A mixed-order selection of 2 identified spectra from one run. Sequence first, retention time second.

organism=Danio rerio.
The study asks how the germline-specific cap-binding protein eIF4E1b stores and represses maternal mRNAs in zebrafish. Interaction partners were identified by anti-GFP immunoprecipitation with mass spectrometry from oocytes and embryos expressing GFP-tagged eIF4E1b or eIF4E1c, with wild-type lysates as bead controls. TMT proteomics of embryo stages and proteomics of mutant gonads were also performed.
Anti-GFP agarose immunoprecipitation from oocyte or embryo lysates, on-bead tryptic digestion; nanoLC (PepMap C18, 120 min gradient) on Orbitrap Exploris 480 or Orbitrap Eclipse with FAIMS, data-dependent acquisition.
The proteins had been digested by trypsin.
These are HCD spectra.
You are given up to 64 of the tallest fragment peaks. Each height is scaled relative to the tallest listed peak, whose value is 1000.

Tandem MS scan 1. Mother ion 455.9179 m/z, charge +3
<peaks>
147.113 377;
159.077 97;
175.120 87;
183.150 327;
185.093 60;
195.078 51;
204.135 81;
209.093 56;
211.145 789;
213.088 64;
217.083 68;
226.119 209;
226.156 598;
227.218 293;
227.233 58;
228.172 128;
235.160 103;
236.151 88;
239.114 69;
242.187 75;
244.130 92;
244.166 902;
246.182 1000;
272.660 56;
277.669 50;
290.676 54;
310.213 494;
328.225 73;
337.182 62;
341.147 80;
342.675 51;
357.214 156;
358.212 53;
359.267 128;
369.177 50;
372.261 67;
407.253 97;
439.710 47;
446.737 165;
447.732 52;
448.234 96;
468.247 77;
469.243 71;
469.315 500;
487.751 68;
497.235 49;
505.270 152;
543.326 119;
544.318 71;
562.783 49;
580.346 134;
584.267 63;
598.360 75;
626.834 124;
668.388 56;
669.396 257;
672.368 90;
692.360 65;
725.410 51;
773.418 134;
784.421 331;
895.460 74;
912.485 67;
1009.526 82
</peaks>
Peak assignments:
147.11 → y1
226.16 → y2-H2O
235.16 → y4++
242.19 → b2
244.17 → y2
290.68 → y5-H2O++
337.18 → y9+++
341.15 → internal-DPQ
357.21 → b3
372.26 → y3
448.23 → y8-NH3++
469.24 → internal-KDPQ
469.32 → y4
505.27 → y9++
562.78 → y10++
580.35 → y5-H2O
598.36 → y5
626.83 → y11++
669.40 → y6
784.42 → y7
895.46 → y8-NH3
912.49 → y8
1009.53 → y9
Top hit: IKDPQN(+0.98)AEPKPK
ID confidence: 98%
Eluted at 13.9 min

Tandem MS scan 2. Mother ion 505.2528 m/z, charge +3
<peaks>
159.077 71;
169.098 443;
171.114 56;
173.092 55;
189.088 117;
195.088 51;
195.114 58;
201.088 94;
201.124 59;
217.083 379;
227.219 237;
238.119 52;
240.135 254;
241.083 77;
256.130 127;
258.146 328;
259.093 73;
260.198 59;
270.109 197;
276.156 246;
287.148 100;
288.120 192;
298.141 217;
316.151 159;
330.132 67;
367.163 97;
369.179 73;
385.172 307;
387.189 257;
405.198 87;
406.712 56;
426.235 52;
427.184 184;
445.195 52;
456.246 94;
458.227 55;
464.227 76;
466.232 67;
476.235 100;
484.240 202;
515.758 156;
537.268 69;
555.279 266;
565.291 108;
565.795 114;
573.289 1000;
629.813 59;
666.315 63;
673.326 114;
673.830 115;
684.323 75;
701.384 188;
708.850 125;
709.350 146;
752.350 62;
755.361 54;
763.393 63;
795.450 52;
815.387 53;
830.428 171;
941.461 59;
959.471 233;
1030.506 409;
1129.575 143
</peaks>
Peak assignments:
159.08 → internal-AS
169.10 → b2
171.11 → internal-VA
173.09 → internal-AE-CO
189.09 → internal-SE-CO
201.09 → internal-AE
217.08 → internal-SE
238.12 → b3-H2O
241.08 → internal-EE-H2O
256.13 → b3
258.15 → y2-H2O
259.09 → internal-EE
270.11 → internal-ASE-H2O
276.16 → y2
287.15 → y5++
288.12 → internal-ASE
298.14 → internal-PAE
316.15 → internal-SEV
330.13 → internal-AEE
367.16 → b4-H2O
385.17 → b4
387.19 → y3-H2O
405.20 → y3
406.71 → y7-H2O++
426.24 → internal-EKPA
427.18 → internal-PAEE
456.25 → a5
458.23 → y4-H2O
466.23 → b5-H2O
476.24 → y4
484.24 → b5
515.76 → y9++
537.27 → b6-H2O
555.28 → b6
565.29 → y10++
565.80 → y10++ isotope
573.29 → y5
629.81 → y11++
666.32 → b7-H2O
673.33 → y12++
673.83 → y12++ isotope
684.32 → b7
701.38 → y6
708.85 → y13++
709.35 → y13++ isotope
830.43 → y7
941.46 → b9
959.47 → y8
1030.51 → y9
1129.58 → y10
Top hit: PASEVAEEKPAEEK
ID confidence: 99%
Eluted at 18.1 min